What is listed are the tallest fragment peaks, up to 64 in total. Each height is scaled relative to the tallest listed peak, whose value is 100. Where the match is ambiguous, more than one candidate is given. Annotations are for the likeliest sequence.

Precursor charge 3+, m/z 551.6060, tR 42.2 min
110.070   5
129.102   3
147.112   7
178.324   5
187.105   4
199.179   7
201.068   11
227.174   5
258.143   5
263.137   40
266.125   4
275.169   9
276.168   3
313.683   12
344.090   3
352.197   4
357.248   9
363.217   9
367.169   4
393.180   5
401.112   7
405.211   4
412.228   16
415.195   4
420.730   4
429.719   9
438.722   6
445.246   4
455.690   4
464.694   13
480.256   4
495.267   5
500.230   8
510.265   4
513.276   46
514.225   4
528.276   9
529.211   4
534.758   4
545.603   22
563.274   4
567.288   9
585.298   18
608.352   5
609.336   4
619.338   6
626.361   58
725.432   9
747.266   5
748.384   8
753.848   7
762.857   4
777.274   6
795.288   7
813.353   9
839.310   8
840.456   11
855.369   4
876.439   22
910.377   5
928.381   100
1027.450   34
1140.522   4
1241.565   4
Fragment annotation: 110.070: Imm-H | 129.102: y1-H2O | 147.112: y1 | 258.143: y2-NH3 | 266.125: HQ internal | 275.169: y2 | 313.683: y5^2+ | 344.090: C[Nethylmaleimide]D internal | 352.197: LTH internal | 363.217: y6^2+ | 367.169: THQ internal | 401.112: GC[Nethylmaleimide]D internal | 412.228: y3 | 415.195: b3 | 420.730: y7^2+ | 455.690: b7-H2O^2+ | 464.694: b7^2+ | 480.256: LTHQ internal | 495.267: y4-H2O | 510.265: b4-H2O | 513.276: y4 | 514.225: b8^2+ | 528.276: b4 | 534.758: y8^2+ | 545.603: p-H2O^3+ | 563.274: y9^2+ | 567.288: b5-H2O | 585.298: b5 | 608.352: y5-H2O | 609.336: y5-NH3 | 626.361: y5 | 725.432: y6 | 753.848: b12^2+ | 813.353: b6 | 840.456: y7 | 910.377: b7-H2O | 928.381: b7 | 1027.450: b8 | 1140.522: b9 | 1241.565: b10
Suggested sequence: EREIGC[Nethylmaleimide]DVLTHQK
Match confidence: almost certain, 99%
Mods: N-ethylmaleimide on C6; Precursor mass error: -1.6 ppm; Explained intensity: 72%; Bonds covered: 10 of 12; Residues whose order the peaks leave open: E1-E3

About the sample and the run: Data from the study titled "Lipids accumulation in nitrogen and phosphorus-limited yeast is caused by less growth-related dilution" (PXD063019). Organisms in this study: Yarrowia lipolytica and Rhodotorula toruloides. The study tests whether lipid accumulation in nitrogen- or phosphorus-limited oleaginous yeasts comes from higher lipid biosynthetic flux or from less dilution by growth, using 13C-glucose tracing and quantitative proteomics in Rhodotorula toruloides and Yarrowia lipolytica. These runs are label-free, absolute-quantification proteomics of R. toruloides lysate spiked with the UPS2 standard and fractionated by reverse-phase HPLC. Conditions of this sample: strain: IFO0880; material: cells; method: label-free data-dependent acquisition, Orbitrap Fusion Lumos. Protease used: trypsin. Fragmentation | HCD.